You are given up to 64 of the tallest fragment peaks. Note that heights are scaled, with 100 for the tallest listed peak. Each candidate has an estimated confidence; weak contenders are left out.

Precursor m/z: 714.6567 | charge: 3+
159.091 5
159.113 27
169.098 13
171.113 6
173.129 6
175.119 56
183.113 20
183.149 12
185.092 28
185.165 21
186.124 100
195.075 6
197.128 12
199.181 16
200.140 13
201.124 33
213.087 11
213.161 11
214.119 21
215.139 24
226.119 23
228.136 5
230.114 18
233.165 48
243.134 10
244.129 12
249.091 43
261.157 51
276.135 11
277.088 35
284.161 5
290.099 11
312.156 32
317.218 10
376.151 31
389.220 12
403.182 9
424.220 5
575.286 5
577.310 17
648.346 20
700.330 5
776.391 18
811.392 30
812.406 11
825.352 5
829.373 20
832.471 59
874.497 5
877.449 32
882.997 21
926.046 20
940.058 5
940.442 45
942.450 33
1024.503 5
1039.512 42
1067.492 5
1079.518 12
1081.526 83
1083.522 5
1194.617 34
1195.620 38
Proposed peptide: M[Oxidation]EVGIEDC[Carbamidomethyl]LHIEFEYNK (99%)
Modifications: oxidation on M1 and carbamidomethylation on C8
Formula: C93H140N22O32S2
Mass error: +1.7 ppm
Share of listed intensity explained: 21%
Residues the ladder does not order: M1-E2, G4-L9, F13-E14, N16-K17
Interpreted peaks: {"b2-CH4SO": 213.087, "y2-NH3": 244.129, "a2": 249.091, "y2": 261.157, "b2": 277.088, "b3-CH4SO": 312.156, "b3": 376.151, "y3": 424.220, "y5": 700.330, "y6": 829.373, "y7": 942.450, "y8": 1079.518}

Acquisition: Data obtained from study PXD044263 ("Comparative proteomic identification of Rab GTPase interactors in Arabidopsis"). The sample comes from Arabidopsis thaliana. Cleavage enzyme: trypsin. Acquired on Q Exactive.